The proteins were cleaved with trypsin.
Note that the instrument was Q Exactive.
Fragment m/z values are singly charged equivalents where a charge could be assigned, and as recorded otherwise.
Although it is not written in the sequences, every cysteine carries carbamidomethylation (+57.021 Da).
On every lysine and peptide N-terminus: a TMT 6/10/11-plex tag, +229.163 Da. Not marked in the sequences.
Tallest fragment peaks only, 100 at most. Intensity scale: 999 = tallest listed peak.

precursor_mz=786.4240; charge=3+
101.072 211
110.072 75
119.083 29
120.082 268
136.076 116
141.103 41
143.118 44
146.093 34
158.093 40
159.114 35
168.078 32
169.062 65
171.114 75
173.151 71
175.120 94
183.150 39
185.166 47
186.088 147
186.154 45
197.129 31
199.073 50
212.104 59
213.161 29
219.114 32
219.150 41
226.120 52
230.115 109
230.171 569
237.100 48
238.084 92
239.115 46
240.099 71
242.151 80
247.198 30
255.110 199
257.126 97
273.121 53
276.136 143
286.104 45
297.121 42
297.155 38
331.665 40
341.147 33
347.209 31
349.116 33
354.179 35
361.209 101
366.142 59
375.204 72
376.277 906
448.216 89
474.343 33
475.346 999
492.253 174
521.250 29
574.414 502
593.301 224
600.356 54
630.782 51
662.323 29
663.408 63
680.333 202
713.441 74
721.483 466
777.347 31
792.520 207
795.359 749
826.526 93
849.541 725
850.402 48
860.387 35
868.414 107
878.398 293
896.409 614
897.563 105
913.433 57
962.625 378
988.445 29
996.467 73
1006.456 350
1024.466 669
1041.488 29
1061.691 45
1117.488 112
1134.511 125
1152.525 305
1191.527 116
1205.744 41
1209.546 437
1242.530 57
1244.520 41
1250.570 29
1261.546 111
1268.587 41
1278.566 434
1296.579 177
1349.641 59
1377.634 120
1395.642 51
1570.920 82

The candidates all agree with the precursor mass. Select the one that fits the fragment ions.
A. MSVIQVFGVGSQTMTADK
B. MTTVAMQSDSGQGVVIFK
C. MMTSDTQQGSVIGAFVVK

C: MMTSDTQQGSVIGAFVVK. Series b and y, matched ions: 2 for A, 2 for B and 20 for C.

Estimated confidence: 0.99
Peak identities:
immonium Q: 101.072
immonium F: 120.082
internal IG-CO: 143.118
internal QG-CO: 158.093
internal IG: 171.114
internal VI-CO: 185.166
internal QG: 186.088
internal TQ-H2O: 212.104
internal VI: 213.161
internal AF: 219.114
internal TQ: 230.115
cleaved tag: 230.171
internal IGA: 242.151
internal QGS-H2O: 255.110
internal QQ: 257.126
internal QGS: 273.121
internal GAF: 276.136
b1+: 361.209
internal GAFV: 375.204
y1+: 376.277
y2+: 475.346
b2+: 492.253
y3+: 574.414
b3+: 593.301
b4-H2O+: 662.323
b4+: 680.333
y4+: 721.483
b5-H2O+: 777.347
y5+: 792.520
b5+: 795.359
y6+: 849.541
a6+: 868.414
b6-H2O+: 878.398
b6+: 896.409
y7+: 962.625
a7+: 996.467
b7-H2O+: 1006.456
b7+: 1024.466
y8+: 1061.691
b8-H2O+: 1134.511
b8+: 1152.525
b9-H2O+: 1191.527
y10+: 1205.744
b9+: 1209.546
a10+: 1268.587
b10-H2O+: 1278.566
b10+: 1296.579
b11-H2O+: 1377.634
b11+: 1395.642